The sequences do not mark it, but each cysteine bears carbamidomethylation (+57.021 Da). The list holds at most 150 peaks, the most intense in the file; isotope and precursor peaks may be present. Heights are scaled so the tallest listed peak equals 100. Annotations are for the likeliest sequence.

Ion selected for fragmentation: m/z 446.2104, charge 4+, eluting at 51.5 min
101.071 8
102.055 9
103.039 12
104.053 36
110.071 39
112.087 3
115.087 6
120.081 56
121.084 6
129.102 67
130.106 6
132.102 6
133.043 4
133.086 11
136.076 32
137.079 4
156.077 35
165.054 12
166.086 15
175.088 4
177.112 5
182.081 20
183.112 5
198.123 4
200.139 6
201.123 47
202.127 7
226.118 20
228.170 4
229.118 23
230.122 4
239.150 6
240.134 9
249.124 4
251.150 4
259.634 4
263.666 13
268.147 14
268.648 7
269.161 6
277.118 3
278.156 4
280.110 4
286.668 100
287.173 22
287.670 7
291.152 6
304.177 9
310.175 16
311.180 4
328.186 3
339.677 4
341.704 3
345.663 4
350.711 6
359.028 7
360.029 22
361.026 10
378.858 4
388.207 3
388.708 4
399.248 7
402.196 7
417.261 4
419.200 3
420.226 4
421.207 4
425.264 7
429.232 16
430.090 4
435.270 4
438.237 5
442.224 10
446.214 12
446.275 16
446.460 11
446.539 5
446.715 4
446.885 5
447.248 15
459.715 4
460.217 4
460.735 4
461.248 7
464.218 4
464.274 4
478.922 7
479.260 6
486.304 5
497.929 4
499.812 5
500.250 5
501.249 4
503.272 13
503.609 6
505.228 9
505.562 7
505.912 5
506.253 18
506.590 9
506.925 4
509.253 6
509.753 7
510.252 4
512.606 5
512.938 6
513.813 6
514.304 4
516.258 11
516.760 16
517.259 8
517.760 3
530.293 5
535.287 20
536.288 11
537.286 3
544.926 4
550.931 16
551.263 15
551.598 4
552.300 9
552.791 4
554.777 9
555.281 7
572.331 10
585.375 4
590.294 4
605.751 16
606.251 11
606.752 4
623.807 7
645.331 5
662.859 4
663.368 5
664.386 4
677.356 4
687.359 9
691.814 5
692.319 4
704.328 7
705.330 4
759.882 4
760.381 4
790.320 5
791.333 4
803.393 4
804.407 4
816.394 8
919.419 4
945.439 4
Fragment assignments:
102.055,Imm-E
104.053,Imm-M
110.071,Imm-H
112.087,Imm-R-NH3
120.081,Imm-F
121.084,Imm-F M+1
133.043,Imm-C(cam)
156.077,y1
251.150,y2-H2O
269.161,y2
278.156,y4-NH3²⁺
286.668,y4²⁺
287.173,y4²⁺ M+1
345.663,b5²⁺
399.248,int(NRK)
402.196,b3
417.261,int(FRI)
419.200,b6²⁺
425.264,y3
446.214,prec⁴⁺
446.460,prec⁴⁺ M+1
446.715,prec⁴⁺ M+2
464.218,y7-H2O²⁺
505.228,b11³⁺
505.562,b11³⁺ M+1
530.293,b4
550.931,y12³⁺
551.263,y12³⁺ M+1
551.598,y12³⁺ M+2
572.331,y4
605.751,b9²⁺
606.251,b9²⁺ M+1
606.752,b9²⁺ M+2
687.359,y5
816.394,y6
945.439,y7
Sequence: MNRKCFEEDFRIH 99%
Modifications: only the fixed ones
Precursor error: -0.7 ppm
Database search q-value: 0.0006
From protein: Striatin-interacting protein 1 (STRIP1, Q5VSL9)
Observed mass: 1780.812 Da

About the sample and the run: The specimen is from Homo sapiens. Recorded for this sample: material: prefrontal cortex, sarkosyl-insoluble filament extract; clinical group: FTLD-TDP type C; extract: sarkosyl-insoluble, chymotrypsin digest; fraction: 4. Proteolytic enzyme: chymotrypsin. The instrument in this experiment was Q Exactive Plus; ions were fragmented by HCD.